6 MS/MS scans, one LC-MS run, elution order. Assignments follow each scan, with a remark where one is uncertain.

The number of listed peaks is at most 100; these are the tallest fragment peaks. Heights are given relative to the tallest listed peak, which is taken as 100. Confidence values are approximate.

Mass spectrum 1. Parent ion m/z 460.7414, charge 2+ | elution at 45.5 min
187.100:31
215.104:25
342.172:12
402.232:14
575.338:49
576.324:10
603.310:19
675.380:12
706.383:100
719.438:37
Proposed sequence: DVMDLSLK [0.90]
Calculated monoisotopic mass: 919.4685 Da
Bond coverage: 2 of 7
What each peak is: 215.104 b2, 575.338 y5, 706.383 y6

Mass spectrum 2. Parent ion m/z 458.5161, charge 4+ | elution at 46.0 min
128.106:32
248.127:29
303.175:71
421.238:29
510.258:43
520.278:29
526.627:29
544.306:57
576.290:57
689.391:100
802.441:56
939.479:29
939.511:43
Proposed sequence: TVTHAVVLAHLIC[+57.0215]LGAR [0.90]
Calculated monoisotopic mass: 1830.0298 Da
Bond coverage: 5 of 16
What each peak is: 303.175 y3, 510.258 b5, 544.306 y15+++, 576.290 y5, 939.511 y8

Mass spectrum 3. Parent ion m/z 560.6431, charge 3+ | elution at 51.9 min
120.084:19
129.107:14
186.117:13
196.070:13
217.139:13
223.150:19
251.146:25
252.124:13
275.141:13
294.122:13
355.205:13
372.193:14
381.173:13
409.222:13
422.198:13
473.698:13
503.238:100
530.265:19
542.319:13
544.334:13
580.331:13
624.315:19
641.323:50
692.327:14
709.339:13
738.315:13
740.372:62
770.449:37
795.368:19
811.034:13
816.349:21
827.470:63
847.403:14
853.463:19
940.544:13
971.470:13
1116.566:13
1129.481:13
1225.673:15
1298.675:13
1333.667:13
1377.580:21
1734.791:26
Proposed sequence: HIFDQVIGPEGVLAGK [0.90]
Calculated monoisotopic mass: 1678.9043 Da
Bond coverage: 4 of 15
What each peak is: 186.117 y4-NH3++, 251.146 b2, 740.372 b6, 770.449 y8, 827.470 y9, 853.463 b7, 940.544 y10

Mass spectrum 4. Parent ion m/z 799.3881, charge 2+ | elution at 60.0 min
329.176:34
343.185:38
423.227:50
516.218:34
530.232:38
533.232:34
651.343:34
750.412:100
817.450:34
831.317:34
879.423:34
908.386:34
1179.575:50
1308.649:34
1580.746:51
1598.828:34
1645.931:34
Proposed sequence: AAFENWEVEVTFR [0.90]
Calculated monoisotopic mass: 1596.7573 Da
Bond coverage: 4 of 12
What each peak is: 516.218 b5-NH3, 533.232 b5, 651.343 y5, 750.412 y6, 831.317 b7-NH3, 1179.575 y9

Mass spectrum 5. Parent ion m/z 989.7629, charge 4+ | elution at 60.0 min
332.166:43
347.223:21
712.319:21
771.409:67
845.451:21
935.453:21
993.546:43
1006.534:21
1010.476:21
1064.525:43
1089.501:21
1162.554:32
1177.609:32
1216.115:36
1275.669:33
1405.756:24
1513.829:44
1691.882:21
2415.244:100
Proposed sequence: TRLSTETGFALLGGHPSFLTTQDIHLGVNESLTDTAR [0.60]
What each peak is: 771.409 b15++, 935.453 y17++, 1064.525 b10, 1162.554 y11, 1177.609 b11, 1216.115 b23++, 1275.669 y12, 2415.244 y22

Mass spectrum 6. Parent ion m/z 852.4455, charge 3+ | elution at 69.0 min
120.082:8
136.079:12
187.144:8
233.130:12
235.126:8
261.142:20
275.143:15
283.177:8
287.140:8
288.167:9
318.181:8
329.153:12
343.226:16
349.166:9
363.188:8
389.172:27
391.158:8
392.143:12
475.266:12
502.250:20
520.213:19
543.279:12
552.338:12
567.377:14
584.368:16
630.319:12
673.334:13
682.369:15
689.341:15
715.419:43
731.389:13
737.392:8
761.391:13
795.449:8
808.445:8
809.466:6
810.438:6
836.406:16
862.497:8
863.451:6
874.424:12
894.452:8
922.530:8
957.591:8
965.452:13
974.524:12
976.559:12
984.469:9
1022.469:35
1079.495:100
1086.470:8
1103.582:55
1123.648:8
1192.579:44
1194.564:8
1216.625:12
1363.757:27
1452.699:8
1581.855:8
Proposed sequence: KLTLQMPYQLFIGGEFVDAEGAK [0.90]
Calculated monoisotopic mass: 2554.3141 Da
Bond coverage: 10 of 22
What each peak is: 120.082 F immonium, 318.181 internal FIG, 343.226 b3, 391.158 internal GGEF, 584.368 b5, 682.369 b11++, 689.341 y7, 715.419 b6, 795.449 b7-NH3, 836.406 y8, 965.452 y9, 974.524 b17-H2O++, 1022.469 y10, 1079.495 y11, 1103.582 b9, 1192.579 y12

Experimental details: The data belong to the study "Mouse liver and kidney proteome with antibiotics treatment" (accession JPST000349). The sample originates from Mus musculus. Liver and kidney membrane fractions (crude and plasma membrane), digested and analysed on a TripleTOF 5600 in information-dependent acquisition mode. Sample details: material: liver. Protease for the digest: trypsin. Spectra were acquired on TripleTOF 5600.